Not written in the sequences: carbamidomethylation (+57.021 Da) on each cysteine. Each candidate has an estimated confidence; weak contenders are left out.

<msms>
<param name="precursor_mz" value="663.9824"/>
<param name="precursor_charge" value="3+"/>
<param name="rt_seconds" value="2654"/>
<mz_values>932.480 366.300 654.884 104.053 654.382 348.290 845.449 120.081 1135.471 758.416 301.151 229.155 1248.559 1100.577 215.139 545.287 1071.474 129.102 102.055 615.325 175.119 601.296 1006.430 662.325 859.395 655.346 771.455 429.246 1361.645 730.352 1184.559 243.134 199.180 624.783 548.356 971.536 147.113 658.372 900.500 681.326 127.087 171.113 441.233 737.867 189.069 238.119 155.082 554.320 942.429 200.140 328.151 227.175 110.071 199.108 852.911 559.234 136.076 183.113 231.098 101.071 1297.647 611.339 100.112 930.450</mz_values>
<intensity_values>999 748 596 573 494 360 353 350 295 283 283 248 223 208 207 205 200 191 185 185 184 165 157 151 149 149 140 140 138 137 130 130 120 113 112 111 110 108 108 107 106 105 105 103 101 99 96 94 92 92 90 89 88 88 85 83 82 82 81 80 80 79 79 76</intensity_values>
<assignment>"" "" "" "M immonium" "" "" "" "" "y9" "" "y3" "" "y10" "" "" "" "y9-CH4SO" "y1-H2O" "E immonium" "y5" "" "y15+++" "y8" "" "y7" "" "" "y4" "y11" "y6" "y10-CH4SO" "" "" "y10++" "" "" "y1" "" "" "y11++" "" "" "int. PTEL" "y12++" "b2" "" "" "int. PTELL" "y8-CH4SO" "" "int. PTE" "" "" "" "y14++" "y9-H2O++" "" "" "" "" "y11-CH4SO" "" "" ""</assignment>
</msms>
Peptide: MGPTELLIEM[+15.9949]EDWKGD[-18.0106]K - probable, 90%
Mods: oxidation on M10 and dehydration on D16 | Calculated mass: 1988.9224 Da | Precursor error: +1.5 ppm | Explained intensity: 36% | Protein match: Fibrinogen beta chain (Fgb, Q8K0E8) | Protein's organism: Mus musculus | Order not shown by the fragments: M1-G2, T4-E5, G15-D16

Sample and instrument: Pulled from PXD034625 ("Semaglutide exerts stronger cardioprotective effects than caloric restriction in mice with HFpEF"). The sample was obtained from Mus musculus. The sample: material: blood plasma. Proteins were digested with trypsin. The experiment used HCD for fragmentation.